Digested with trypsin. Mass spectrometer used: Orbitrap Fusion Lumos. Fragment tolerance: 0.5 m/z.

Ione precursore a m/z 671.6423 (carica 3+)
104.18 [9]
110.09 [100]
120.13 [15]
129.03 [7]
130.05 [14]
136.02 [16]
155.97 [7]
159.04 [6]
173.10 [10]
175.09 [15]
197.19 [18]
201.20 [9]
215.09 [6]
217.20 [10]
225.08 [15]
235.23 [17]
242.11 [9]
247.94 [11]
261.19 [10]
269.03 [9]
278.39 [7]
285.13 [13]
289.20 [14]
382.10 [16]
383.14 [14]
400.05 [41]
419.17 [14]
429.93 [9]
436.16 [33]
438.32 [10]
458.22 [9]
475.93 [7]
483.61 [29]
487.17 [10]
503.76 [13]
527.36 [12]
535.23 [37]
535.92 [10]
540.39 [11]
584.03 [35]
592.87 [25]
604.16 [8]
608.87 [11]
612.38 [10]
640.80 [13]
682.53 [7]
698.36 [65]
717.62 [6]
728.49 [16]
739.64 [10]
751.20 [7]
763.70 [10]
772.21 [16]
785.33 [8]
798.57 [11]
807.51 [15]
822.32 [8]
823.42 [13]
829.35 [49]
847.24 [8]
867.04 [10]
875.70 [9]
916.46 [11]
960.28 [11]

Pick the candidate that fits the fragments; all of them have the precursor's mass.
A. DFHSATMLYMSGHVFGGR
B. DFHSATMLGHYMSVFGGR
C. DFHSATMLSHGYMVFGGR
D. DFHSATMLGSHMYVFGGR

D, namely DFHSATMLGSHMYVFGGR.

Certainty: 99%
Interpreted peaks: y1 = 175.09, y3 = 289.20, y4 = 436.16, y5 = 535.23, y6 = 698.36, y7 = 829.35, y9++ = 527.36, y11++ = 612.38, y13++ = 728.49, y15++ = 807.51, b3 = 400.05, b4 = 487.17, b9 = 960.28, b11++ = 592.87, y2-NH3 = 215.09, y4-NH3 = 419.17, b3-H2O = 382.10, imm(H) = 110.09, imm(F) = 120.13, imm(Y) = 136.02